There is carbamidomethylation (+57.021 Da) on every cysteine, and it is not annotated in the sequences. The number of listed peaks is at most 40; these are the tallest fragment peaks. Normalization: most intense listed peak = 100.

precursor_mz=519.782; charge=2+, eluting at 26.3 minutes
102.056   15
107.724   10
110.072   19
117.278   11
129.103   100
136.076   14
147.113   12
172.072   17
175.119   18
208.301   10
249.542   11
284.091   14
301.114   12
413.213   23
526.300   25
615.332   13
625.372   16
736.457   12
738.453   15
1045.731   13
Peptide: NGELVIHEK
Estimated probability: 99%
PTMs: none; Calculated mass: 1037.5506 Da; Explained intensity: 70%; Organism: Homo sapiens; Order not shown by the fragments: N1-G2, H7-E8
Annotation: immonium E = 102.056; immonium H = 110.072; y1-H2O = 129.103; y1 = 147.113; b2 = 172.072; b3-NH3 = 284.091; b3 = 301.114; y3 = 413.213; y4 = 526.300; y5 = 625.372; y6 = 738.453

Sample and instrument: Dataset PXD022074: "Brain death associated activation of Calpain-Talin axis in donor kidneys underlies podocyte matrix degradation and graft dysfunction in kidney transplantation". The sample analysed here came from Homo sapiens. Recorded for this sample: run type: fraction series; material: kidney cortex biopsy, pooled; fraction: gel slice 18. Digestion enzyme: trypsin. Instrument of acquisition: Q Exactive HF.